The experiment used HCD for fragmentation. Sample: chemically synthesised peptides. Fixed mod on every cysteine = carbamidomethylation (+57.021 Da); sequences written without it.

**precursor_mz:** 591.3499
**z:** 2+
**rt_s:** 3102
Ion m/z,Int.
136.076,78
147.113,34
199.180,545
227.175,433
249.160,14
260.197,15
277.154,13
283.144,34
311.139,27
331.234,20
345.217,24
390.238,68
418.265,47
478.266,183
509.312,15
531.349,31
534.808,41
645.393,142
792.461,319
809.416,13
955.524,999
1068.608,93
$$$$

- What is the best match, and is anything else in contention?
  LLYFNLSAIK
Probability: 99%

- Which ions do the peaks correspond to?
  - y1, 147.113
- y2, 260.197
- y3, 331.234
- y4, 418.265
- y5, 531.349
- y6, 645.393
- y7, 792.461
- y8, 955.524
- y8(2+), 478.266
- y9, 1068.608
- y9(2+), 534.808
- b2, 227.175
- b3, 390.238
- a2, 199.180
- internal-LY-CO, 249.160
- internal-LY, 277.154
- internal-YF-CO, 283.144
- internal-YF, 311.139
- imm. Y, 136.076

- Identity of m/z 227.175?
  That's b2 at m/z 227.175, in other words the first 2 residues (LL), charge 1+.

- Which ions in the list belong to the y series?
  y1, y2, y3, y4, y5, y6, y7, y8 and y9.